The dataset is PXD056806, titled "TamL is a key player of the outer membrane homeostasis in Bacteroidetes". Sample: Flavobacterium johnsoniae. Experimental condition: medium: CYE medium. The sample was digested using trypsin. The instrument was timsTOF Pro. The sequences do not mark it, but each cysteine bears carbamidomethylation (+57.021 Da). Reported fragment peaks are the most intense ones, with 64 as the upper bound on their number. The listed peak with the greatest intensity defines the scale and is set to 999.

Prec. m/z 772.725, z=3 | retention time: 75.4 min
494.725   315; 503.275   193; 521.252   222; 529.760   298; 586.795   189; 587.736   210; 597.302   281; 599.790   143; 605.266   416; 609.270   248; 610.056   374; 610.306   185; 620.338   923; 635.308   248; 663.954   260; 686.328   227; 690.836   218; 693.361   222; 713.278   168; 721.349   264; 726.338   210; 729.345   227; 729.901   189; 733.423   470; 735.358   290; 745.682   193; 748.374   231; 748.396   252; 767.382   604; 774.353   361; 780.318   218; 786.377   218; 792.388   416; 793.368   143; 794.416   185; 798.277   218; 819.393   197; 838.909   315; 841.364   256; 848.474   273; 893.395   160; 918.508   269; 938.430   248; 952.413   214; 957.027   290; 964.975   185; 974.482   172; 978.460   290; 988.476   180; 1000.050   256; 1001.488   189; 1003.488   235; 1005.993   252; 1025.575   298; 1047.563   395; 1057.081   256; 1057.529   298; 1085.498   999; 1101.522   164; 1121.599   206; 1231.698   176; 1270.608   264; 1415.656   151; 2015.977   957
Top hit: FKTDAYDFPLAEANITFAPGK (high, 99%)
Chemical formula: C109H158N24O32
Calculated monoisotopic mass: 2315.1474 Da
Explained intensity: 34%
Bonds covered: 11 of 20
Organism: Flavobacterium johnsoniae
Stretches of unproven order: F1-Y6, T16-A18, P19-K21
Ion assignments:
494.725	b(8)++
599.790	b(10)++
620.338	y(6)
635.308	b(11)++
690.836	b(12)-H2O++
726.338	b(6)
733.423	y(7)
735.358	b(13)++
792.388	b(14)++
841.364	b(7)
918.508	y(9)
1047.563	y(10)
1085.498	b(9)
2015.977	b(18)